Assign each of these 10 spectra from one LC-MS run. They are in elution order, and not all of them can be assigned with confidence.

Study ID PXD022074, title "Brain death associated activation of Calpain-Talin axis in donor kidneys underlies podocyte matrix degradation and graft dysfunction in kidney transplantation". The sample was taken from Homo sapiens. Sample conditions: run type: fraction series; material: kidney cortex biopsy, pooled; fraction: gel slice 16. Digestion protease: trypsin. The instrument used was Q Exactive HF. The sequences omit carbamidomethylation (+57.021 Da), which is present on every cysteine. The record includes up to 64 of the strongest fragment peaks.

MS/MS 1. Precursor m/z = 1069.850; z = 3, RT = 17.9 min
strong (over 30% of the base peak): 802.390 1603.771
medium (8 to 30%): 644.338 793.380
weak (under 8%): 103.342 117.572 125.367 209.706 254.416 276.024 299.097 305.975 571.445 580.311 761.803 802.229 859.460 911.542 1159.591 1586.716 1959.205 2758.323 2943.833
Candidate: unidentified

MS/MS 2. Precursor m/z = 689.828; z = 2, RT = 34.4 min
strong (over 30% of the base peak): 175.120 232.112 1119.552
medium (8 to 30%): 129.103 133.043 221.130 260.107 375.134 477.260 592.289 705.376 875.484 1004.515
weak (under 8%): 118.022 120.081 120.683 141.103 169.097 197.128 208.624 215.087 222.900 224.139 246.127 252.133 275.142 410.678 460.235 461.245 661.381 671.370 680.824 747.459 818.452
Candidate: CVDEGLLDCK[Methyl]R [90%]
Backbone bonds with an ion: 8 of 10
Protein match: Guanidino acid hydrolase, mitochondrial (AGMAT, Q9BSE5)
Protein positions: 208-218
Order not fixed by the main ion series: C1-V2, C9-K10
Marked peaks: 175.120 -> y1 | 477.260 -> y3 | 592.289 -> y4 | 705.376 -> y5 | 818.452 -> y6 | 875.484 -> y7 | 1004.515 -> y8 | 1119.552 -> y9 | 260.107 -> b2 | 375.134 -> b3 | 460.235 -> y3-NH3 | 133.043 -> a1 | 232.112 -> a2 | 680.824 -> precursor-H2O^2

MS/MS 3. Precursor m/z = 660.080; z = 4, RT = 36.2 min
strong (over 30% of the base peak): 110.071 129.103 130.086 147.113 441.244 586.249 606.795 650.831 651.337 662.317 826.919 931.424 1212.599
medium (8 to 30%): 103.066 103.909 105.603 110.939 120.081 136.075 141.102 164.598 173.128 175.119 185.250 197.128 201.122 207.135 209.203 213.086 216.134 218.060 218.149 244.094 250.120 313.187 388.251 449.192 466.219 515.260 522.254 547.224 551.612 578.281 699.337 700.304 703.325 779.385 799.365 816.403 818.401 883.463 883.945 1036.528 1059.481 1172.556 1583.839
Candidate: APDMDQLVLPSKQPSSNKLHNCR at M+2 [65%]; alternatively APDMDQ[Deamidated]LVLPSKQPSSNKLHNCR at M+1 [25%]
A deamidated peptide is hard to tell from a heavier isotope of the unmodified one.
Protein match: Mitochondrial amidoxime reducing component 2 (MTARC2, Q969Z3)
Protein positions: 127-149
Marked peaks for the first candidate: 175.119 -> y1 | 449.192 -> y3 | 586.249 -> y4 | 699.337 -> y5 | 1212.599 -> y10 | 606.795 -> y10^2 | 826.919 -> y14^2 | 551.612 -> y14^3 | 883.463 -> y15^2 | 662.317 -> y11-NH3^2 | 818.401 -> y14-NH3^2 | 141.102 -> a2 | 313.187 -> internal PSK | 441.244 -> internal PSKQ | 110.071 -> imm. H

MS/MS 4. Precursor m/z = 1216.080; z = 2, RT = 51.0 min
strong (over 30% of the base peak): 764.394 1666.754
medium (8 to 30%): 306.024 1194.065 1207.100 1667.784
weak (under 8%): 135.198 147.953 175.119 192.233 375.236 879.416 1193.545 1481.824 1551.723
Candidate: TFTSSFLNSRPTPDDPYEVTR at M+1 [60%]
Marked peaks: 175.119 -> y1 | 375.236 -> y3 | 764.394 -> y6 | 879.416 -> y7 | 1551.723 -> b14 | 1666.754 -> b15

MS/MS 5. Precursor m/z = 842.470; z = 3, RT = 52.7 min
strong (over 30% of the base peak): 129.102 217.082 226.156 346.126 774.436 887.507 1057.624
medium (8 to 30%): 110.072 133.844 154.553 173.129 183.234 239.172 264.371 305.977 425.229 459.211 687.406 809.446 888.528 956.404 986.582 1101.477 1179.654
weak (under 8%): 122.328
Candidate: SEEIPKPSKDGVTVAVISGEALGIK at M+1 [90%]
Backbone bonds with an ion: 8 of 24
Protein match: Pirin (PIR, O00625)
Protein positions: 136-160
Order not fixed by the main ion series: S1-E2, P5-V14, G19-K25
Marked peaks: 687.406 -> y7 | 774.436 -> y8 | 887.507 -> y9 | 986.582 -> y10 | 1057.624 -> y11 | 217.082 -> b2 | 346.126 -> b3 | 459.211 -> b4 | 129.102 -> y1-H2O | 226.156 -> internal PK

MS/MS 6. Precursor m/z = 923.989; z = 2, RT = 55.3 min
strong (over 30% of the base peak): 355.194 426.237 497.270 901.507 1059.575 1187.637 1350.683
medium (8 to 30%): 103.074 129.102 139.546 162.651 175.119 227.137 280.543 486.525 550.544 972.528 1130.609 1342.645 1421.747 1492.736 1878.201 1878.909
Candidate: [Acetyl]-ALQAAYGASAPSVTSAALR [85%]
Backbone bonds with an ion: 9 of 18
Protein match: Aflatoxin B1 aldehyde reductase member 2 (AKR7A2, O43488)
Protein positions: 279-297
Order not fixed by the main ion series: A1-L2, S9-A10, P11-L18
Marked peaks: 175.119 -> y1 | 901.507 -> y9 | 1059.575 -> y11 | 1130.609 -> y12 | 1187.637 -> y13 | 1350.683 -> y14 | 1421.747 -> y15 | 227.137 -> b2 | 355.194 -> b3 | 426.237 -> b4 | 497.270 -> b5

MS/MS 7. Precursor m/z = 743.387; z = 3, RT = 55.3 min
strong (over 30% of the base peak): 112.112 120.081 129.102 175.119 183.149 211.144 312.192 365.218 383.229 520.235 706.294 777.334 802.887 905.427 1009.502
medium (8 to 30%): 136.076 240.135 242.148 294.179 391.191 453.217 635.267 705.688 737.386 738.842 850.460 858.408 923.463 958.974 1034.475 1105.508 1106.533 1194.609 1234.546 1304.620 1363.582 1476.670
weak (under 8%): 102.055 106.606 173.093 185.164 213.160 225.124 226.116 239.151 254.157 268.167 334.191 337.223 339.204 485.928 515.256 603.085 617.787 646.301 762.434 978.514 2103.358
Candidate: [Delta:H(2)C(2)]-LATALQKLEEAEKAADESER [90%]
Backbone bonds with an ion: 16 of 19
Order not fixed by the main ion series: L1-A2, L5-Q6, S18-E19
Marked peaks: 175.119 -> y1 | 391.191 -> y3 | 520.235 -> y4 | 635.267 -> y5 | 706.294 -> y6 | 777.334 -> y7 | 905.427 -> y8 | 453.217 -> y8^2 | 1034.475 -> y9 | 1105.508 -> y10 | 1234.546 -> y11 | 617.787 -> y11^2 | 1363.582 -> y12 | 1476.670 -> y13 | 738.842 -> y13^2 | 802.887 -> y14^2 | 923.463 -> y16^2 | 958.974 -> y17^2 | 1009.502 -> y18^2 | 211.144 -> b2 | 312.192 -> b3 | 383.229 -> b4 | 858.408 -> y15-NH3^2 | 294.179 -> b3-H2O | 365.218 -> b4-H2O | 112.112 -> a1 | 183.149 -> a2 | 737.386 -> precursor-H2O^3 | 173.093 -> internal AT | 242.148 -> internal LQ | 102.055 -> imm. E

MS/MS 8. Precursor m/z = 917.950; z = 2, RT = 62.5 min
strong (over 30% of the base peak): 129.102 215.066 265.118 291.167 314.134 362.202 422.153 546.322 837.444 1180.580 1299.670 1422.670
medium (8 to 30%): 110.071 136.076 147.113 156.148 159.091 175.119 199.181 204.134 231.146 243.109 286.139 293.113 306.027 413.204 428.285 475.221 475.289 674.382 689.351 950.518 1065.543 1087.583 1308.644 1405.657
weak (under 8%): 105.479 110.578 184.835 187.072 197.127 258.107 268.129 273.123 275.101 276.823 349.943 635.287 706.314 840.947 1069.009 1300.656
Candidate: [Acetyl]-GDVVNQDDLYQALASGK [85%]
Backbone bonds with an ion: 15 of 16
Protein match: Glyoxylate reductase/hydroxypyruvate reductase (GRHPR, Q9UBQ7)
Protein positions: 246-262
Order not fixed by the main ion series: G1-D2
Marked peaks: 147.113 -> y1 | 204.134 -> y2 | 291.167 -> y3 | 362.202 -> y4 | 475.289 -> y5 | 546.322 -> y6 | 674.382 -> y7 | 837.444 -> y8 | 950.518 -> y9 | 1065.543 -> y10 | 1180.580 -> y11 | 1308.644 -> y12 | 1422.670 -> y13 | 215.066 -> b2 | 314.134 -> b3 | 413.204 -> b4 | 129.102 -> y1-H2O | 1405.657 -> y13-NH3 | 187.072 -> a2 | 286.139 -> a3 | 243.109 -> internal NQ | 136.076 -> imm. Y

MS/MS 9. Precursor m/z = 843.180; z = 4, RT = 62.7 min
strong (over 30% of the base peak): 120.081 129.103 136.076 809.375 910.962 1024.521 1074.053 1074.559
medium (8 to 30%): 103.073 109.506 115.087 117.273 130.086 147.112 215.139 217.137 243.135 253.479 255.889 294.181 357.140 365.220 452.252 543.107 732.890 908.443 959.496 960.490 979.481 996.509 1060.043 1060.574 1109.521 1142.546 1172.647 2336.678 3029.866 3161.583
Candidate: SGTYSRKPLLPYTPGSDVAGVIEAVGDNASAFK at M+2 [90%]
Backbone bonds with an ion: 12 of 32
Protein match: Quinone oxidoreductase (CRYZ, Q08257)
Protein positions: 56-88
Order not fixed by the main ion series: S1-T13, P14-D17, A19-G20, I22-E23, G26-A29
Marked peaks: 147.112 -> y1 | 294.181 -> y2 | 365.220 -> y3 | 452.252 -> y4 | 809.375 -> y8 | 908.443 -> y9 | 979.481 -> y10 | 732.890 -> b13^2 | 910.962 -> b17^2 | 960.490 -> b18^2 | 1024.521 -> b20^2 | 1074.053 -> b21^2 | 1074.559 -> b32^3 | 129.103 -> y1-H2O | 130.086 -> y1-NH3 | 215.139 -> internal IE-CO | 243.135 -> internal IE | 357.140 -> internal PGSD | 120.081 -> imm. F | 136.076 -> imm. Y

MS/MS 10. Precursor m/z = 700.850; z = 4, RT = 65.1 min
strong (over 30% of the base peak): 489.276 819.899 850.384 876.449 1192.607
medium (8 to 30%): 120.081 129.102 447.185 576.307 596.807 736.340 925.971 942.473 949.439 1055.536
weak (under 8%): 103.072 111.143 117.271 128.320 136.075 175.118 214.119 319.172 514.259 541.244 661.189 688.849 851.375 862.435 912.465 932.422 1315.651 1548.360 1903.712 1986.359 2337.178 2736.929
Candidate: RIEDLWELHPSFDIVVNCSGLGSR at M+1 [99%]
Backbone bonds with an ion: 14 of 23
Protein match: D-aspartate oxidase (DDO, Q99489)
Protein positions: 165-188
Order not fixed by the main ion series: R1-D4, L5-E7, P10-S11, F12-D13, G20-L21, G22-S23
Marked peaks: 175.118 -> y1 | 319.172 -> y3 | 489.276 -> y5 | 576.307 -> y6 | 736.340 -> y7 | 850.384 -> y8 | 949.439 -> y9 | 514.259 -> b4 | 942.473 -> b7 | 1055.536 -> b8 | 1192.607 -> b9 | 596.807 -> b9^2 | 688.849 -> b11^2 | 819.899 -> b13^2 | 876.449 -> b14^2 | 925.971 -> b15^2 | 932.422 -> y9-NH3 | 214.119 -> internal VN | 447.185 -> internal PSFD | 120.081 -> imm. F